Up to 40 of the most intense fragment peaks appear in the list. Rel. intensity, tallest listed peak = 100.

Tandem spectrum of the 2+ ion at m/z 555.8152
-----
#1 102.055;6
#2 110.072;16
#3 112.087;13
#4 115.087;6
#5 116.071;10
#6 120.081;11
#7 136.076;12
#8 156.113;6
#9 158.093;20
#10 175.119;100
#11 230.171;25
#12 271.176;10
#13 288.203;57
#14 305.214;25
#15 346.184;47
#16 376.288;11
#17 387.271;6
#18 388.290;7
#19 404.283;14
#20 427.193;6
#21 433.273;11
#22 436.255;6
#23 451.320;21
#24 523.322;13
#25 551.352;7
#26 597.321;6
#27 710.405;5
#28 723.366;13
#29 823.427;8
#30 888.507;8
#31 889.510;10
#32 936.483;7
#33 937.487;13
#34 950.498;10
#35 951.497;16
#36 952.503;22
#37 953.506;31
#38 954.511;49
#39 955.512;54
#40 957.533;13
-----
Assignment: [TMTpro]-VFVDGNR
Match probability: 0.40
Close rivals: [TMTpro]-C[Carbamidomethyl]SATVLR - 0.15; other - 0.45
Ion assignments under the best match: 175.119 [y1] | 346.184 [y3] | 404.283 [b1] | 551.352 [b2] | 158.093 [y1-NH3] | 376.288 [a1] | 112.087 [imm. R-NH3] | 120.081 [imm. F] | 305.214 [tag ion]

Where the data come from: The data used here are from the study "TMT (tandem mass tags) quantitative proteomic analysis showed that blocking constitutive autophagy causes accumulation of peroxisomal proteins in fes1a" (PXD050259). This one is from Arabidopsis thaliana. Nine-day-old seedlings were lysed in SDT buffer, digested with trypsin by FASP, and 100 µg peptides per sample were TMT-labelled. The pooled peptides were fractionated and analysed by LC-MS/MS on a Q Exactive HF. Sample details: material: seedlings; medium: MS solid medium. Protein cleavage by trypsin. Data were collected with HCD fragmentation on Q Exactive HF.